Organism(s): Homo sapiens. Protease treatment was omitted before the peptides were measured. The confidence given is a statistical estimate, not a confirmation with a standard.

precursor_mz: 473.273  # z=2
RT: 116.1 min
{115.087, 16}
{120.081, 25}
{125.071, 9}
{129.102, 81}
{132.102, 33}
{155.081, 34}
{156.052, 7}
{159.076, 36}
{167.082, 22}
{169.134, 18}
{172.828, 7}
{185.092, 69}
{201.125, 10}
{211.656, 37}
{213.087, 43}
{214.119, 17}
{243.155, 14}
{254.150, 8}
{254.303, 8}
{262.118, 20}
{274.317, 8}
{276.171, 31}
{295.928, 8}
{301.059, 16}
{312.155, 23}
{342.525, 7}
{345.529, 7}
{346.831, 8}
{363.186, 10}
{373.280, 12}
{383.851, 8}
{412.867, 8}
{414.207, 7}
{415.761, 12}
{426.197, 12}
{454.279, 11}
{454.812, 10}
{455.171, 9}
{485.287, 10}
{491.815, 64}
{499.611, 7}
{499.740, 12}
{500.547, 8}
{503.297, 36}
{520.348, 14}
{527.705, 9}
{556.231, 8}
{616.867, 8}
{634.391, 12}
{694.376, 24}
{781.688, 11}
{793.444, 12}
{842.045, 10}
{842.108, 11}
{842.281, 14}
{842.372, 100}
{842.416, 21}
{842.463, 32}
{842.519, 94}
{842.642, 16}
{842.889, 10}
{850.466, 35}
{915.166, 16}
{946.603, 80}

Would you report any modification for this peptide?
Nope.

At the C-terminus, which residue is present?
Residue: leucine or isoleucine (L/I).

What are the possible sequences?
DPVNFKLL [0.99]

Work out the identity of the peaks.
120.081 -> Imm-F, 132.102 -> y1, 185.092 -> a2, 213.087 -> b2, 312.155 -> b3, 373.280 -> y3, 415.761 -> y7^2+, 426.197 -> b4, 520.348 -> y4, 634.391 -> y5

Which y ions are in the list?
y1, y3, y4, y5 and y7.

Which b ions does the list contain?
b2, b3 and b4.

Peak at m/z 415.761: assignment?
At m/z 415.761 the ion is y7^2+, which denotes the last 7 residues (PVNFKLL), charge 2+.

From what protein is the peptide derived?
Hemoglobin subunit alpha (HBA1, P69905), residues 95 to 102; it is shared, with other genes numbering 2.